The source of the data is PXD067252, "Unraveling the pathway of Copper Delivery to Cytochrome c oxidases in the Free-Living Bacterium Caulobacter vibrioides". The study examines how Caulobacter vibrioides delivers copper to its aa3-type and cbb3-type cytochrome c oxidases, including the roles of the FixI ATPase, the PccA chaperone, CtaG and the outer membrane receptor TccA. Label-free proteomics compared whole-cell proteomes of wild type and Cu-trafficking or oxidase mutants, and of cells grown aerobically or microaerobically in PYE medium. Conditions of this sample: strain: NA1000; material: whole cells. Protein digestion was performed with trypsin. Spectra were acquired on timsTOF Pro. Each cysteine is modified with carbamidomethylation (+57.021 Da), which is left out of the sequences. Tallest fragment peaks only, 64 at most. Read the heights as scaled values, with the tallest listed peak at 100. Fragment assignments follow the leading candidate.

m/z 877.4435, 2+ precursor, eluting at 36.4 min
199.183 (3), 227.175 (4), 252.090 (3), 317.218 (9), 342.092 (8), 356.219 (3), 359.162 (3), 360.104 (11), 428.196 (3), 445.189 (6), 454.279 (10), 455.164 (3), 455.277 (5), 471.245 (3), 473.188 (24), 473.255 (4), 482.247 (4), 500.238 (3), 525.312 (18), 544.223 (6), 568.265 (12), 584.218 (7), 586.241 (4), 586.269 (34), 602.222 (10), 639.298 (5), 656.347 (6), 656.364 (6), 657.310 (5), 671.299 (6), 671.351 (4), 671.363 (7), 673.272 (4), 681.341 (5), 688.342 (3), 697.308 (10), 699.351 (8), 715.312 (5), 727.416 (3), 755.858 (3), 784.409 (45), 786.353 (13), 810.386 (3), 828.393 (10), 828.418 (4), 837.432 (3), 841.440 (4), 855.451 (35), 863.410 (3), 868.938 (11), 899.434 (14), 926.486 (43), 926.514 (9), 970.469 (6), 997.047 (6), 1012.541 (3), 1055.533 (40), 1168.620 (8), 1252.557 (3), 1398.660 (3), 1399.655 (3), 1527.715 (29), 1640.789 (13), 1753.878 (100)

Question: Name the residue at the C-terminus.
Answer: Lysine (K).

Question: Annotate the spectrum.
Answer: y3 +GLK at 317.218, y4 +H at 454.279, y5 +A at 525.312, y6 +M at 656.347, y8 +GA at 784.409, y9 +A at 855.451, y10 +A at 926.486, y11 +E at 1055.533, y12 +L at 1168.620, y14 +DD at 1398.660, y15 +E at 1527.715, y16 +I at 1640.789, b2 +II at 227.175, b3 +E at 356.219, b4 +D at 471.245, b5 +D at 586.269, b6 +L at 699.351, b7 +E at 828.393, b8 +A at 899.434, b9 +A at 970.469, y15-NH3++ at 755.858, b5-H2O at 568.265, b6-H2O at 681.341, b7-H2O at 810.386, a2 at 199.183, a6 at 671.363, precursor-NH3++ at 868.938, precursor at 1753.878, internal-EDD-H2O at 342.092, internal-EDD at 360.104, internal-IEDD at 473.188, y14 13C at 1399.655

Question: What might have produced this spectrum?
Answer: IIEDDLEAAGAMAHGLK (prob. 99%)